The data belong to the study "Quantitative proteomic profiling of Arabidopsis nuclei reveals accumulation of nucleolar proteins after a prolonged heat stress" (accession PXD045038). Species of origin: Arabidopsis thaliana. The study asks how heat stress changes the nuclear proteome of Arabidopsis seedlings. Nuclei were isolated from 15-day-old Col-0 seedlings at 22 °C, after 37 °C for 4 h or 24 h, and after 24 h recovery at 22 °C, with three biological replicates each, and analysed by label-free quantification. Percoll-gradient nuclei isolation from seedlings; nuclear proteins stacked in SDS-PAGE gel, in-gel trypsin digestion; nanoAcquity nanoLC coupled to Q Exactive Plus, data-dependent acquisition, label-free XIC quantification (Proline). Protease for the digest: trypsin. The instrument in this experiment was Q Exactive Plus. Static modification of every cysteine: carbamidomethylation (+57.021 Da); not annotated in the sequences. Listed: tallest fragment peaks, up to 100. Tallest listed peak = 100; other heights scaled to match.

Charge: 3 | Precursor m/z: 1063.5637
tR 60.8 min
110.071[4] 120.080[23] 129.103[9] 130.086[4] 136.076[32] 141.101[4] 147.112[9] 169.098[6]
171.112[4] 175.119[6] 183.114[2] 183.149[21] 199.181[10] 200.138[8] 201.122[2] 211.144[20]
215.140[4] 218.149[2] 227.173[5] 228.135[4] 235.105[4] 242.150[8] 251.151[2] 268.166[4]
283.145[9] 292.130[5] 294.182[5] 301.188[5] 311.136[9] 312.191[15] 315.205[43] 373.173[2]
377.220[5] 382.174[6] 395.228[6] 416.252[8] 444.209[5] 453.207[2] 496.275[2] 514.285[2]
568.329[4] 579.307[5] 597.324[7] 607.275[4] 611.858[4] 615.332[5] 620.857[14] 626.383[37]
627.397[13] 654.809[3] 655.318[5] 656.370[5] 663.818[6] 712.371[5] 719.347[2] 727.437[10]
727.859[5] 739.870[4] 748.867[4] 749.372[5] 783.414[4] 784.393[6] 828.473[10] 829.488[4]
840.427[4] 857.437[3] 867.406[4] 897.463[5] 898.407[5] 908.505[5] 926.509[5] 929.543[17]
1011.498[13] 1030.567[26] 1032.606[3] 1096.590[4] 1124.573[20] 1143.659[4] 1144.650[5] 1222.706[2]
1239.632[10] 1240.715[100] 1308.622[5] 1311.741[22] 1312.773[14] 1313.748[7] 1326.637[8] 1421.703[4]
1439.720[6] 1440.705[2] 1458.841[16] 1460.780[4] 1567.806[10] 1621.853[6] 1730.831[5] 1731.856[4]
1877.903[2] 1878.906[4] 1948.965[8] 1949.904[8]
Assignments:
mz,ion
147.112,y1 +K
218.149,y2 +A
315.205,y3 +P
416.252,y4 +T
626.383,y6 +PL
727.437,y7 +T
828.473,y8 +T
929.543,y9 +T
1030.567,y10 +T
1143.659,y11 +L
1240.715,y12 +P
620.857,y12^2
1311.741,y13 +A
656.370,y13^2
1458.841,y14 +F
1621.853,y15 +Y
227.173,b2 +II
568.329,b5 +GFH
712.371,b7 +GS
783.414,b8 +A
840.427,b9 +G
897.463,b10 +G
1011.498,b11 +N
1124.573,b12 +L
1239.632,b13 +N[+0.9840]
1326.637,b14 +S
663.818,b14^2
1439.720,b15 +L
748.867,b16^2 +G
1567.806,b17 +A
784.393,b17^2
1730.831,b18 +Y
1877.903,b19 +F
1948.965,b20 +A
129.103,y1-18
130.086,y1-17
200.138,y2-18
201.122,y2-17
1222.706,y12-18
611.858,y12-18^2
1308.622,b14-18
654.809,b14-18^2
655.318,b14-17^2
1421.703,b15-18
739.870,b16-18^2
199.181,a2
1096.590,a12
141.101,int AP-28
169.098,int AP
171.112,int IG
183.149,int PL-28
211.144,int PL
215.140,int LT
228.135,int NL
235.105,int AY
242.150,int LGA
283.145,int YF-28
292.130,int GAY
294.182,int PLT-18
311.136,int YF
312.191,int PLT
382.174,int AYF
514.285,int PLTTT
615.332,int PLTTTT
110.071,imm. H
120.080,imm. F
136.076,imm. Y
749.372,b16^2 iso1
1878.906,b19 iso1
Possible sequences:
* IIGFHGSAGGNLN[+0.9840]SLGAYFAPLTTTTPLTPAK (confidence 95%)
PTMs: deamidation on N13; Chemical formula: C146H226N36O44; Calculated mass: 3187.6554 Da; Matched intensity: 83%; Cleavages seen: 26 of 31; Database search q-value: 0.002; Measured neutral mass: 3187.669 Da; Stretches of unproven order: G3-H5, G6-S7, P27-L28